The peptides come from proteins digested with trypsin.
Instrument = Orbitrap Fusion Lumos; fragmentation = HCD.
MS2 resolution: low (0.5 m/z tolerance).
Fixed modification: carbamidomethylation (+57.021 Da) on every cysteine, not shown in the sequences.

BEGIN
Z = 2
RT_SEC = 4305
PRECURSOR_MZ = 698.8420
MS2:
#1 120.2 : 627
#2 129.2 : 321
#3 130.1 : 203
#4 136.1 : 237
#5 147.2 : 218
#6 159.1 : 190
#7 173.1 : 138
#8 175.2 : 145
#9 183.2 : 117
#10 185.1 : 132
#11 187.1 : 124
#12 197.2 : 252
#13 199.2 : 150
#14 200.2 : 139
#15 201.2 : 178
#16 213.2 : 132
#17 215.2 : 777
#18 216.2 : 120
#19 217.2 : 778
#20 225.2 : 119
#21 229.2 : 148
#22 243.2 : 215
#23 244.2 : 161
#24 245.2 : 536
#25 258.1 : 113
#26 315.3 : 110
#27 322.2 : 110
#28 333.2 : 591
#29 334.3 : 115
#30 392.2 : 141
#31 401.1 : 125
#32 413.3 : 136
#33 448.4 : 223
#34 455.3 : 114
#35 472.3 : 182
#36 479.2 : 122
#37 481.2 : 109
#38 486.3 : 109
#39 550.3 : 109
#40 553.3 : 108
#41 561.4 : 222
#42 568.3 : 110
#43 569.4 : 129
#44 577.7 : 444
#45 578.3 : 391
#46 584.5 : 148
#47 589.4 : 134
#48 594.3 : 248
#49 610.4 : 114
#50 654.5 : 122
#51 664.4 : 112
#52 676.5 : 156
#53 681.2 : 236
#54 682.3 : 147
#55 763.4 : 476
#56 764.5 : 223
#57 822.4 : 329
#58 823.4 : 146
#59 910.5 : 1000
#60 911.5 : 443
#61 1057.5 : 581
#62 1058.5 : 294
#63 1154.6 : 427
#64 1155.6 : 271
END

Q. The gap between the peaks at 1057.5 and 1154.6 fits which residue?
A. A difference of 97.1 is observed; it matches proline (P), residue mass 97.1.

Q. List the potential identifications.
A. ELPFFSDIDWK (prob. 99%)

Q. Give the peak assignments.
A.
| m/z | ion |
|---|---|
| 120.2 | F immonium |
| 129.2 | y1-H2O |
| 147.2 | y1 |
| 159.1 | W immonium |
| 215.2 | a2 |
| 225.2 | b2-H2O |
| 243.2 | b2 |
| 322.2 | b3-H2O |
| 333.2 | y2 |
| 448.4 | y3 |
| 561.4 | y4 |
| 577.7 | y9(2+) |
| 676.5 | y5 |
| 763.4 | y6 |
| 764.5 | y6 iso1 |
| 910.5 | y7 |
| 911.5 | y7 iso1 |
| 1057.5 | y8 |
| 1058.5 | y8 iso1 |
| 1154.6 | y9 |
| 1155.6 | y9 iso1 |

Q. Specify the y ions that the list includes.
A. y1, y2, y3, y4, y5, y6, y7, y8 and y9.

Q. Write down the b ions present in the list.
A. b2.

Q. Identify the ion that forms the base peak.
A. That peak, m/z 910.5, is y7: the last 7 residues (FSDIDWK), charge 1+.

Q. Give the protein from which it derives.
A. G protein-coupled receptor kinase (A0A913XJ57), residues 446 to 456; it is shared, with other genes numbering 1.